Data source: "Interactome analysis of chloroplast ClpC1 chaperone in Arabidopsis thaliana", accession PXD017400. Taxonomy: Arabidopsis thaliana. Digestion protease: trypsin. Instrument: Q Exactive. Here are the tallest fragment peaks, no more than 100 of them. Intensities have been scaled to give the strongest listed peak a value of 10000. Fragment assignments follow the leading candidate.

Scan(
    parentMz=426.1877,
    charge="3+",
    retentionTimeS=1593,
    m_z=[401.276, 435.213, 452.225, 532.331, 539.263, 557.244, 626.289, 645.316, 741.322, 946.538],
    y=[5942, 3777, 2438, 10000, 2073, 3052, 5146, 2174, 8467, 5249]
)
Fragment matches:
- y3+ +YNR, 452.225
- y4+ +S, 539.263
- y5+ +S, 626.289
- y6+ +D, 741.322
- y7++ +K, 435.213
- y9++ +DE, 557.244
Top hit: YDEKDSSYNR 99%
Calculated monoisotopic mass: 1275.5368 Da | Precursor error: +3.5 ppm | Explained intensity: 52% | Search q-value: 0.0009 | Precursor neutral mass: 1275.541 Da | Specificity: one end was not made by the enzyme | Order not shown by the fragments: D2-E3, Y8-R10